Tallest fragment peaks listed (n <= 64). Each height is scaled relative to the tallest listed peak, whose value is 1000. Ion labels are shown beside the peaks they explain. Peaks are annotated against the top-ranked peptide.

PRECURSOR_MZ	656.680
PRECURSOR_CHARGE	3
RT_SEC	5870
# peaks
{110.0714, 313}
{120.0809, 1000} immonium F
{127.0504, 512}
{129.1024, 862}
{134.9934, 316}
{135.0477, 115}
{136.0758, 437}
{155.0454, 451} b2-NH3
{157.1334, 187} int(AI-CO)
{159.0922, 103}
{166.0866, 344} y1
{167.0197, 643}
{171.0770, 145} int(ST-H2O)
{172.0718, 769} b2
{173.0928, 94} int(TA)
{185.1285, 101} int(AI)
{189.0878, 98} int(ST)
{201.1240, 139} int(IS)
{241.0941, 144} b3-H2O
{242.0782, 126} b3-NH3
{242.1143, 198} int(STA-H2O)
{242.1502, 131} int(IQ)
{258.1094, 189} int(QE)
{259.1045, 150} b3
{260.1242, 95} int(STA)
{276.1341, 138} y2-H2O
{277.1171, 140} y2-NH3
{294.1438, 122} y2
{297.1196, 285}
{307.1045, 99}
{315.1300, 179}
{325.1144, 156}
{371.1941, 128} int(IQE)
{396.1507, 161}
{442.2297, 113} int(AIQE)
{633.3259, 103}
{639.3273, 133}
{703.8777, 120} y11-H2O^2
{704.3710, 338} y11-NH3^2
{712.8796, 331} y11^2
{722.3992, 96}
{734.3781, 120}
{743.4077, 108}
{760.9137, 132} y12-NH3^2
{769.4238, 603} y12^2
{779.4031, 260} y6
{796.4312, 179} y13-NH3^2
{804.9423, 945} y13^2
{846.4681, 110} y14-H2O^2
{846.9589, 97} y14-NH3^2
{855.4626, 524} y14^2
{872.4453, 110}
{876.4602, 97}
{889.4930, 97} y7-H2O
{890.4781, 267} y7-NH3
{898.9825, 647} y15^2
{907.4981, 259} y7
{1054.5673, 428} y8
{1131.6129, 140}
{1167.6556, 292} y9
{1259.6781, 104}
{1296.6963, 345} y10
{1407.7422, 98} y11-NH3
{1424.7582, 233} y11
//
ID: GNSTAIQELFKRISEQF
Estimated confidence: 99%
PTMs: none
Theoretical neutral mass: 1967.0112 Da
Intensity explained: 69%
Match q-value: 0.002

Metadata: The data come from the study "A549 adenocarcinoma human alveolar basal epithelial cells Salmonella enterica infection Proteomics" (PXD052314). Species in the dataset: Escherichia coli and Homo sapiens. Sample conditions: strain: A549; material: cells. Enzyme: none (no digestion step). Peptides were fragmented with HCD and the spectra were recorded on Orbitrap Exploris 480.